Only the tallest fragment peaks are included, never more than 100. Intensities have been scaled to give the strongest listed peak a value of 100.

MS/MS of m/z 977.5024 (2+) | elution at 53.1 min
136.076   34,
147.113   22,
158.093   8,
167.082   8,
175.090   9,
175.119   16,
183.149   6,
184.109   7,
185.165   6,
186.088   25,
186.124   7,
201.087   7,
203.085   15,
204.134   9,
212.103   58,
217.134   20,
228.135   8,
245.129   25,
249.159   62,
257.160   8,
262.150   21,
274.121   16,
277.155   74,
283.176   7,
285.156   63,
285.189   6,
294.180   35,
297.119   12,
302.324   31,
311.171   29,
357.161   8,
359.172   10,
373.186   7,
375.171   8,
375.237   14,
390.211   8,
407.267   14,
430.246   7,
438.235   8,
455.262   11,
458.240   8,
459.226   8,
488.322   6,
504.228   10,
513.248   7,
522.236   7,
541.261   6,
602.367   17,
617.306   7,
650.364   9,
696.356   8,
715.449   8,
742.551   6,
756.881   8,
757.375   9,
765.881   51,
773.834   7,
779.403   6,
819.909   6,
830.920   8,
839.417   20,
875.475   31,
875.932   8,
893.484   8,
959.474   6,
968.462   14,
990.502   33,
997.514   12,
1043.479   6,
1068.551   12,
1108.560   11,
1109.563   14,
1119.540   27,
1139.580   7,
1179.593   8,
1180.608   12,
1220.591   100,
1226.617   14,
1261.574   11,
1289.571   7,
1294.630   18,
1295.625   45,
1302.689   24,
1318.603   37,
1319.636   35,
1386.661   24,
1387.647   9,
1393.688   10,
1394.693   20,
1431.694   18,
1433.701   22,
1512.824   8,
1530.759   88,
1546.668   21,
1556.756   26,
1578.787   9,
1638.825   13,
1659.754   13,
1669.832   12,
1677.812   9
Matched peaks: {"147.113": "y1", "204.134": "y2", "696.356": "y6", "997.514": "y9", "1068.551": "y10", "1139.580": "y11", "1226.617": "y12", "1386.661": "y13", "1556.756": "y15", "1669.832": "y16", "186.088": "b2", "285.156": "b3", "455.262": "b5", "186.124": "y2-H2O", "438.235": "b5-NH3", "158.093": "a2", "257.160": "a3", "136.076": "Y immonium"}
Peptide: NAVIGIC[Carbamidomethyl]SAASTLSEYIGK
Probability: 0.99
Mods: carbamidomethylation on C7 | Chemical formula: C84H140N22O29S | Calculated mass: 1952.9877 Da | Matched intensity: 17% | Backbone bonds with an ion: 12 of 18 | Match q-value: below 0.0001 | Observed mass: 1952.990 Da

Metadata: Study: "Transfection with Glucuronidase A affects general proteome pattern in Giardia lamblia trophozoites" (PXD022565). In terms of species, the sample is from Giardia duodenalis assemblage B. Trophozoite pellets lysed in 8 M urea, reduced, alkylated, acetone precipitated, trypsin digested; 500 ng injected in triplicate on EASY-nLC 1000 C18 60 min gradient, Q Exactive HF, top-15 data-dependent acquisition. Digestion protease: trypsin. Spectra were recorded on Q Exactive HF using HCD fragmentation.